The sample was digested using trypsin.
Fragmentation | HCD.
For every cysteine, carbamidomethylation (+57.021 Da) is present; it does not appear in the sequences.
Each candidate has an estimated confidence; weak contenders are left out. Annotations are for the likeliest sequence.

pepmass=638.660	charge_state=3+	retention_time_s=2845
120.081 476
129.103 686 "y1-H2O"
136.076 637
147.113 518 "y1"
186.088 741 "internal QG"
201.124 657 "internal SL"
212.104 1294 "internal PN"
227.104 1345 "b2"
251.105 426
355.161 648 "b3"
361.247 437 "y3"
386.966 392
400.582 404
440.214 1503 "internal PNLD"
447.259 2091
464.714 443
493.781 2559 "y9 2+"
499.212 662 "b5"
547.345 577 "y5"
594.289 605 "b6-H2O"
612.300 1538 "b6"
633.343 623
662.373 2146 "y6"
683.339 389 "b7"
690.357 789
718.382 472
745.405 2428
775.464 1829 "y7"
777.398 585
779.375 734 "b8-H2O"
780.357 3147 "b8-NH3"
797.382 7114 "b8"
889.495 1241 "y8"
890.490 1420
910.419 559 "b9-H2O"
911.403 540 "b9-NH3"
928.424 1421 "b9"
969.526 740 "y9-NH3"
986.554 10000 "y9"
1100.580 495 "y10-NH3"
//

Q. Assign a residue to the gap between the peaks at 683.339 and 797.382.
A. They sit 114.043 apart, and that matches asparagine (N) (residue mass 114.043).

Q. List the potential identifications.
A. PEQGSLANMPNLDSVTLK
Confidence: 99%